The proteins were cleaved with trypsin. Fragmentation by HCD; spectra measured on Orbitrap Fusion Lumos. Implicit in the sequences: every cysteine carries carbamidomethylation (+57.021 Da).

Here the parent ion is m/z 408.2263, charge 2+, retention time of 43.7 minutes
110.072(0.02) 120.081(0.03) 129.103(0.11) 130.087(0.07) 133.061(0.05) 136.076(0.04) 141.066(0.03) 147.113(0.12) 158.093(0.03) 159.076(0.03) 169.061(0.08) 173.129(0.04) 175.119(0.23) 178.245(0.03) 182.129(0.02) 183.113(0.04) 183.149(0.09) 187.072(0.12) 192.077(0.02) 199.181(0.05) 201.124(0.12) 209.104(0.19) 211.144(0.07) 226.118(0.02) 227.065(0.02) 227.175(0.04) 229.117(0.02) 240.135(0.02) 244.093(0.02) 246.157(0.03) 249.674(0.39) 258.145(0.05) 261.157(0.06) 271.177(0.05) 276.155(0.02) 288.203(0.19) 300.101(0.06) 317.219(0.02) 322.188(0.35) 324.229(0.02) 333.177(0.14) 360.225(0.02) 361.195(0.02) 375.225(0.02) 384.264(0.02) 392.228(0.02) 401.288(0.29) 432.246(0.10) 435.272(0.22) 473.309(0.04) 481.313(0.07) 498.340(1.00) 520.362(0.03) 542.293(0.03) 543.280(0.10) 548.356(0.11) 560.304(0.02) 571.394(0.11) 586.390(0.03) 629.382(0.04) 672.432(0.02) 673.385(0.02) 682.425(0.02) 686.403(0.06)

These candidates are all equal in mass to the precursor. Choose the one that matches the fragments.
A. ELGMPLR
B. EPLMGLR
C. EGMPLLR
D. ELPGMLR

Candidate C. Totals of matched b and y ions: 3 for A, 3 for B, 8 for C and 3 for D.

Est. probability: 0.99
Identified fragments: 158.093 -> y1-NH3+, 159.076 -> a2+, 169.061 -> b2-H2O+, 175.119 -> y1+, 183.149 -> internal-PL-CO, 187.072 -> b2+, 199.181 -> internal-LL-CO, 211.144 -> internal-PL, 227.175 -> internal-LL, 249.674 -> y4++, 271.177 -> y2-NH3+, 288.203 -> y2+, 300.101 -> b3-H2O+, 324.229 -> internal-PLL, 384.264 -> y3-NH3+, 401.288 -> y3+, 481.313 -> y4-NH3+, 498.340 -> y4+, 629.382 -> y5+, 686.403 -> y6+